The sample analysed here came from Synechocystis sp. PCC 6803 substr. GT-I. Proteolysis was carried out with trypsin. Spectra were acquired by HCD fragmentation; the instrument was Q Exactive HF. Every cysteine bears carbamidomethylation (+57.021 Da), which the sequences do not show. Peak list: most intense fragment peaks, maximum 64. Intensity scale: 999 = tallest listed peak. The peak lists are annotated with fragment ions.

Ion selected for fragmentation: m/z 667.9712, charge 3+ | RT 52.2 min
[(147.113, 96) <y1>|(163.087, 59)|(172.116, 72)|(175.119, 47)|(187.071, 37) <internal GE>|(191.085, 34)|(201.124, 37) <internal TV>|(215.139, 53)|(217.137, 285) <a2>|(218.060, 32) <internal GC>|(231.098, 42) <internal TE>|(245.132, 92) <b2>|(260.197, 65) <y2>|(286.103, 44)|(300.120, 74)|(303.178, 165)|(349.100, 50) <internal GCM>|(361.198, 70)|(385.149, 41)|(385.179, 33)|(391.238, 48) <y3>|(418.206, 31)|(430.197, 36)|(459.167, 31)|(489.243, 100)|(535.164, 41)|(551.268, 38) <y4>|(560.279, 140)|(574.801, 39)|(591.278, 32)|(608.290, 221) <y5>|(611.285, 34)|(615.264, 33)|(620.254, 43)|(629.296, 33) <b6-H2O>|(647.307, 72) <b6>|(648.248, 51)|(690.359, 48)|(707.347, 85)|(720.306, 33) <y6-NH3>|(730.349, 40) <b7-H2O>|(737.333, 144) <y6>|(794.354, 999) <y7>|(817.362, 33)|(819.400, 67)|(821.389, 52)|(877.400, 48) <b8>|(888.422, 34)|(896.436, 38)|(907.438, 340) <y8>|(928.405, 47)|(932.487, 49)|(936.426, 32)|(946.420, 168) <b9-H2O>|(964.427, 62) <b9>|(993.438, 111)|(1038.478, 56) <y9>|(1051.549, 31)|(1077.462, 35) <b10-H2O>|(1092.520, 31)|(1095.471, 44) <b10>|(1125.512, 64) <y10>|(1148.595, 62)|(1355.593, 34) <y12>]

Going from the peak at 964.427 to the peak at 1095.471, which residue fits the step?
The difference is 131.044, which corresponds to methionine (M), residue mass 131.040.

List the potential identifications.
MLN[+0.9840]STVTESMIGEGCMIK (prob. 95%)